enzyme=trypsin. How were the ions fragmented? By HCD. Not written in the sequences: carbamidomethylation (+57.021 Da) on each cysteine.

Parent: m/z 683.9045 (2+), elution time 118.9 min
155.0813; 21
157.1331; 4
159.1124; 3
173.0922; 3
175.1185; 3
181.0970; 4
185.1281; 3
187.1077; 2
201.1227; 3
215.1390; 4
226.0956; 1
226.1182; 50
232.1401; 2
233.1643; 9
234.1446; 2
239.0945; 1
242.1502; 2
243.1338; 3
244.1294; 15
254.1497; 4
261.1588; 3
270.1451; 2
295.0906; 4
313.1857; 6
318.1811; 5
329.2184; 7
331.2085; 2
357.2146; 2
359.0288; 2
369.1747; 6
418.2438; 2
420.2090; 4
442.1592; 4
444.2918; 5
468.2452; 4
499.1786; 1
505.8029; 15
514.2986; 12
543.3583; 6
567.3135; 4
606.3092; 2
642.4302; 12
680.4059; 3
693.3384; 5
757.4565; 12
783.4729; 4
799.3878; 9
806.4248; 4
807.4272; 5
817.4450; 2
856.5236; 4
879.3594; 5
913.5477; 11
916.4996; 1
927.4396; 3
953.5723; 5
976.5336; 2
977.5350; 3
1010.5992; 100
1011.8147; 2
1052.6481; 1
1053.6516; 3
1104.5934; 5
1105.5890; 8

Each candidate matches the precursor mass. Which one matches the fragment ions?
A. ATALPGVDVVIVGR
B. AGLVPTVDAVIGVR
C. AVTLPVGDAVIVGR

A

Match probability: 99%
What each peak is: 1010.5992 is y10, 226.1182 is b3-H2O, 155.0813 is b2-H2O, 505.8029 is y10++, 244.1294 is b3, 642.4302 is y6, 757.4565 is y7, 913.5477 is y9, 329.2184 is a4, 543.3583 is y5, 369.1747 is int PGVD, 444.2918 is y4, 254.1497 is int PGV, 567.3135 is int PGVDVV, 856.5236 is y8, 468.2452 is int PGVDV, 175.1185 is y1, 173.0922 is b2, 232.1401 is y2, 331.2085 is y3, 357.2146 is b4
Likely also present: ALQVGIVGLPNVGK, 2+, precursor 682.92. Ions: 185.1281 is b2, 313.1857 is b3, 514.2986 is y5, 783.4729 is y8, 953.5723 is y10, 1052.6481 is y11